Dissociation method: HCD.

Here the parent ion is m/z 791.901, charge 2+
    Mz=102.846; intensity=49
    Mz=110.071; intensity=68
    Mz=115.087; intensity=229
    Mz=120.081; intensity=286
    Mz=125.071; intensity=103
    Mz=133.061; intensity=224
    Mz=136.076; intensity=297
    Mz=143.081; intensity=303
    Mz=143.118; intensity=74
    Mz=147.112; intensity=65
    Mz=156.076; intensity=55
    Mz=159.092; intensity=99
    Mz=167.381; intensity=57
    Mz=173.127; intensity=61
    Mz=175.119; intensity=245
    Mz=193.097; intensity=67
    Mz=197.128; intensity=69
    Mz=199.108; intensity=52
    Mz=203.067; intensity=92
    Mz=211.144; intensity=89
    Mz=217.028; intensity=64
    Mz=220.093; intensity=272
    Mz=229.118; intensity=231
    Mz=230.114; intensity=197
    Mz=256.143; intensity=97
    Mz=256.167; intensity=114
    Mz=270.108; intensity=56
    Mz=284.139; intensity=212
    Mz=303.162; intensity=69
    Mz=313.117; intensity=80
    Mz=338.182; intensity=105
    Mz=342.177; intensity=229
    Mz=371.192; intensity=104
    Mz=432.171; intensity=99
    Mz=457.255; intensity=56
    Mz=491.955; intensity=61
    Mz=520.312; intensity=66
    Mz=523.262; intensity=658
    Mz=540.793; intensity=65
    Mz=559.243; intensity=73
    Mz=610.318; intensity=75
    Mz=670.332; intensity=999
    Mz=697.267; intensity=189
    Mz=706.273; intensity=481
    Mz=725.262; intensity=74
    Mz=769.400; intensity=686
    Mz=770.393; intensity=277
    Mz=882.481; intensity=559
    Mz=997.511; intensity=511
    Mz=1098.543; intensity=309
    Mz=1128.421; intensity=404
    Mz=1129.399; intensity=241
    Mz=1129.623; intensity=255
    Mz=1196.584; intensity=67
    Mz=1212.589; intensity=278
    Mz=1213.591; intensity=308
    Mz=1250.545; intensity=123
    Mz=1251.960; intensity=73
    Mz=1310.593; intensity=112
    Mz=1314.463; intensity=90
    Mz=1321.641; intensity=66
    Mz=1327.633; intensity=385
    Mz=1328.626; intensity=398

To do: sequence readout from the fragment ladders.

The neutral mass is 1581.787 Da for the 2+ precursor at m/z 791.901.

y ladder as read from the C-terminus, with water plus a proton (19.018) as the base:
y1 175.119: +156.101 = R
y2 338.182: +163.063 = Y
y4 523.262: +185.080 = a gap that may be A + N, or G + Q (this step gives no order)
y5 670.332: +147.070 = F
y6 769.400: +99.068 = V
y7 882.481: +113.081 = L/I
y8 997.511: +115.030 = D
y10 1212.589: +215.078 = a gap that may be N + T, or Q + S (this step gives no order)
y11 1327.633: +115.044 = D
Last y ion to whole peptide (MH+): 255.16 = a gap that may be R + V (this step gives no order)

b fragments, read from the N-terminus, starting with one proton (1.007):
b2 143.081: +142.074 = a gap consistent with A + A
b3 256.167: +113.086 = L/I
b4 371.192: +115.025 = D

Partial sequence: {142.074}LD{215.078}DLVF{185.080}YR. L = Leu or Ile.

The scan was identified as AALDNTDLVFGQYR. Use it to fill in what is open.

142.074: AA, 142.074 by calculation
215.078: NT, 215.091 by calculation
185.080: GQ, 185.080 by calculation
Its calculated mass is 1581.779 Da, and the precursor gives 1581.787.

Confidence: 99%
What each peak is: 115.087 = a2; 120.081 = imm. F; 125.071 = b2-H2O; 136.076 = imm. Y; 143.081 = b2; 175.119 = y1; 229.118 = int. LD; 256.167 = b3; 338.182 = y2; 371.192 = b4; 523.262 = y4; 670.332 = y5; 769.400 = y6; 882.481 = y7; 997.511 = y8; 1212.589 = y10; 1213.591 = y10 13C; 1310.593 = y11-NH3; 1327.633 = y11; 1328.626 = y11 13C